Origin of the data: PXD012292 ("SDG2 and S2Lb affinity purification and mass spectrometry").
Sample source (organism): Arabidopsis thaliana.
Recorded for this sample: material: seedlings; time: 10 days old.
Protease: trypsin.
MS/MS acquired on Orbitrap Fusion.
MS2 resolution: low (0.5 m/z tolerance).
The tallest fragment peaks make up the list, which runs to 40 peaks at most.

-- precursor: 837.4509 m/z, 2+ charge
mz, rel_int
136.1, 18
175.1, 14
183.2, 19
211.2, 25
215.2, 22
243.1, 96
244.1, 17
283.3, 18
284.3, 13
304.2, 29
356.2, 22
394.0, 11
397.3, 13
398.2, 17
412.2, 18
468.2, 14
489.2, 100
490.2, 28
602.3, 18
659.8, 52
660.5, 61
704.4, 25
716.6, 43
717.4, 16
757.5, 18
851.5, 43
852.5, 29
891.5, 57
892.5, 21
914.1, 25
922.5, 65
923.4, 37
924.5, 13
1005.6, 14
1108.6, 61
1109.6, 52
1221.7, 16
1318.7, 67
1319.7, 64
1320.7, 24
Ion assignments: 243.1 [b2] | 1318.7 [y11] | 922.5 [y8] | 1319.7 [y11 iso1] | 1108.6 [y9] | 1109.6 [y9 iso1] | 659.8 [y11(2+)] | 851.5 [y7] | 716.6 [y12(2+)] | 923.4 [y8 iso1] | 852.5 [y7 iso1] | 304.2 [y2] | 704.4 [y6] | 356.2 [b3] | 215.2 [a2] | 1221.7 [y10] | 175.1 [y1]
Best match: LELPLWAFSVVDER (secure, 99%)
Mods: none | Chemical formula: C79H120N18O22 | Calculated monoisotopic mass: 1672.8825 Da | Error: +2.9 ppm | Intensity explained: 56% | Bonds covered: 9 of 13 | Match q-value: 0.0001 | Measured neutral mass: 1672.887 Da